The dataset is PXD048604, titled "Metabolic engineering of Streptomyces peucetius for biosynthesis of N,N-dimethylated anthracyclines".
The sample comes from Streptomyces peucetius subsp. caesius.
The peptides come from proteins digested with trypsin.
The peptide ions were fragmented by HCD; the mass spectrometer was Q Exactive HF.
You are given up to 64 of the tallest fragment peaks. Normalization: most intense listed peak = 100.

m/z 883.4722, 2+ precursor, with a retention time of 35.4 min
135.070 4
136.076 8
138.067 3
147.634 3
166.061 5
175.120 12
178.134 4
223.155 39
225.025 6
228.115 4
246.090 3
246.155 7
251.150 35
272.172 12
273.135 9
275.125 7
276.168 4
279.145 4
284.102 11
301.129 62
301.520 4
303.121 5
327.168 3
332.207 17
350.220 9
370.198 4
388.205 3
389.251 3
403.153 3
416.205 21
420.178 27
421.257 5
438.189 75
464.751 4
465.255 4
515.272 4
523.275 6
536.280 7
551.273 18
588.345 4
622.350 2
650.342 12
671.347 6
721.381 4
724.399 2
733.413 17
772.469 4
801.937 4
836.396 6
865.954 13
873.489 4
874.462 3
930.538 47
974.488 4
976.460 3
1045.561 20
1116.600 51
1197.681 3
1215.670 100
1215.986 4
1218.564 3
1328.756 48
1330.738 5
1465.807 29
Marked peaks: 175.12 -> y1 +R, 276.17 -> y2 +T, 389.25 -> y3 +I, 588.35 -> y5 +AQ, 772.47 -> y7 +AI, 930.54 -> y9 +GT, 1045.56 -> y10 +D, 1116.60 -> y11 +A, 1215.67 -> y12 +V, 1328.76 -> y13 +I, 1465.81 -> y14 +H, 733.41 -> y14++, 801.94 -> y15++ +H, 301.13 -> b2 +YH, 438.19 -> b3 +H, 551.27 -> b4 +I, 650.34 -> b5 +V, 721.38 -> b6 +A, 836.40 -> b7 +D, 724.40 -> y14-H2O++, 420.18 -> b3-H2O, 976.46 -> b9-H2O, 273.14 -> a2, 523.28 -> a4, 622.35 -> a5, 874.46 -> prec-H2O++, 223.16 -> internal-HI-CO, 251.15 -> internal-HI, 275.13 -> internal-HH, 350.22 -> internal-HIV, 421.26 -> internal-HIVA, 136.08 -> imm. Y
Candidate peptides: {"YHHIVADGTAIAQITR": "99%"}
Modified residues: none
Calculated monoisotopic mass: 1764.9271 Da
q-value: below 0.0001
Stretches of unproven order: G8-T9, A10-I11, A12-Q13